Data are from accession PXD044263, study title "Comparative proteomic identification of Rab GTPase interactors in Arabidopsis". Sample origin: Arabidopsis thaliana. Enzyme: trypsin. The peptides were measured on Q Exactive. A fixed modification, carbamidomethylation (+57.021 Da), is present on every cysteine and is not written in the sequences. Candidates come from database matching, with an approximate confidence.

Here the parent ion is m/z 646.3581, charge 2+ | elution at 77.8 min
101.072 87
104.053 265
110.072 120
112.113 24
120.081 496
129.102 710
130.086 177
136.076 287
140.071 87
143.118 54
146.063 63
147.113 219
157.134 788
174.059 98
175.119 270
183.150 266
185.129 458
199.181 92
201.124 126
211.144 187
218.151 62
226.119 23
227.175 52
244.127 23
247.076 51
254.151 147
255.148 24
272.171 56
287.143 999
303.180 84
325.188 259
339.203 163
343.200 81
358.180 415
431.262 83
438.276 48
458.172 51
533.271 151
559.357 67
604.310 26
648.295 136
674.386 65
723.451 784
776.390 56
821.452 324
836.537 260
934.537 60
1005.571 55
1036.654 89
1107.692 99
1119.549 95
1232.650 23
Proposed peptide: (ac)-MLAIFDKNVAK
Posterior probability: 99%
Modified residues: acetylation on the N-terminus | Formula: C59H98N14O16S | Calculated monoisotopic mass: 1290.7006 Da | Precursor error: +0.8 ppm | Intensity explained: 44% | Bonds covered: 9 of 10 | Taxon: Arabidopsis thaliana | Precursor neutral mass: 1290.702 Da
Ion assignments: 104.053 -> M immonium, 120.081 -> F immonium, 129.102 -> y1-H2O, 130.086 -> y1-NH3, 146.063 -> a1, 147.113 -> y1, 174.059 -> b1, 201.124 -> y2-NH3, 218.151 -> y2, 287.143 -> b2, 358.180 -> b3, 431.262 -> y4, 559.357 -> y5, 674.386 -> y6, 821.452 -> y7, 934.537 -> y8, 1005.571 -> y9